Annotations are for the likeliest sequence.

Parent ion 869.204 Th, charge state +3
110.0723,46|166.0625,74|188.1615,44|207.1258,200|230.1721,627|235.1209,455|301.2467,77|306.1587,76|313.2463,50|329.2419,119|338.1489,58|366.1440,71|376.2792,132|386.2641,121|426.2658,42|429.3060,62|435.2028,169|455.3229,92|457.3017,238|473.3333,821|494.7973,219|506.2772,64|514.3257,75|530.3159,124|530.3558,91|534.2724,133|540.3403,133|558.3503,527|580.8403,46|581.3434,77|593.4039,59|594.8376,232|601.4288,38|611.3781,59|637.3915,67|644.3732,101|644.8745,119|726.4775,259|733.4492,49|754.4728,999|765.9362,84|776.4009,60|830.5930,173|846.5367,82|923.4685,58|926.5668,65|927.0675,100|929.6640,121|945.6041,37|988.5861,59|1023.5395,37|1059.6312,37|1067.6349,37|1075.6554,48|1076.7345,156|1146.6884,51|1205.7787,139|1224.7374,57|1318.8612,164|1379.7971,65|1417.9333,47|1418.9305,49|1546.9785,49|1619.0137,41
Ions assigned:
  376.2792 y1
  473.3333 y2
  830.5930 y3
  929.6640 y4
  1076.7345 y5
  1205.7787 y6
  1318.8612 y7
  1417.9333 y8
  1546.9785 y9
  926.5668 y12(2+)
  329.2419 b1
  386.2641 b2
  457.3017 b3
  558.3503 b4
  754.4728 b6
  988.5861 b8
  494.7973 b8(2+)
  1059.6312 b9
  530.3159 b9(2+)
  594.8376 b10(2+)
  644.3732 b11(2+)
  455.3229 y2-H2O
  530.3558 y5-NH3(2+)
  540.3403 b4-H2O
  637.3915 b5-H2O
  301.2467 a1
  429.3060 a3
  726.4775 a6
  207.1258 internal PH-CO
  235.1209 internal PH
  306.1587 internal PHA
  338.1489 internal HAE
  435.2028 internal PHAE
  534.2724 internal PHAEV
  733.4492 internal EFVK(+229.16)
  110.0723 immonium H
  230.1721 tag ion
  644.8745 b11(2+) iso1
  927.0675 y12(2+) iso1
  1418.9305 y8 iso1
Best hit: (+229.16)-VGATPVPHAEVLEFVK(+229.16)PK(+229.16)
How sure: 99%
Modified residues: a TMT 6/10/11-plex tag on the N-terminus, a TMT 6/10/11-plex tag on K16 and a TMT 6/10/11-plex tag on K18
Molecular formula: C114[13C]12H204N25[15N]3O30
Calculated mass: 2604.5612 Da
Matched intensity: 85%

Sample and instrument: This one is from Desulfitobacterium hafniense DCB-2. Sample details: strain: DCB-2; material: cells; extract: OFF-Gel peptide fraction; fraction: 09. Peptides were produced with trypsin as the protease. Tandem mass spectra were obtained on Orbitrap Fusion Lumos by means of HCD fragmentation.